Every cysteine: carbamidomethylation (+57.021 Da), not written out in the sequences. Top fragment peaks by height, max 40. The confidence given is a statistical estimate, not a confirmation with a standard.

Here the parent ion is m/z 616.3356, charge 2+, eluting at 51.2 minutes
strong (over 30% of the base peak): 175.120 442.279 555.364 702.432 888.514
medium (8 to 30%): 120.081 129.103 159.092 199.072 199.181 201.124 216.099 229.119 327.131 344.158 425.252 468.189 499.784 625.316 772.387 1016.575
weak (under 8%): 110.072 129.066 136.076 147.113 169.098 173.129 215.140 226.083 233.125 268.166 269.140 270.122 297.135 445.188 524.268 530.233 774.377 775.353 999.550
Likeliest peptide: TNQWFLPAVR
How sure: about even
Alternatives: TNQWFIPAVR (about even)
Measured neutral mass: 1230.657 Da
Fragment matches under the best match: 175.120 [y(1)] | 442.279 [y(4)] | 555.364 [y(5)] | 702.432 [y(6)] | 888.514 [y(7)] | 1016.575 [y(8)] | 216.099 [b(2)] | 344.158 [b(3)] | 530.233 [b(4)] | 425.252 [y(4)-NH3] | 999.550 [y(8)-NH3] | 199.072 [b(2)-NH3] | 327.131 [b(3)-NH3] | 772.387 [b(6)-H2O] | 169.098 [int(PA)] | 268.166 [int(PAV)] | 120.081 [F immonium] | 159.092 [W immonium]

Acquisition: The biological source of the sample is Homo sapiens. Precursors were fragmented using HCD.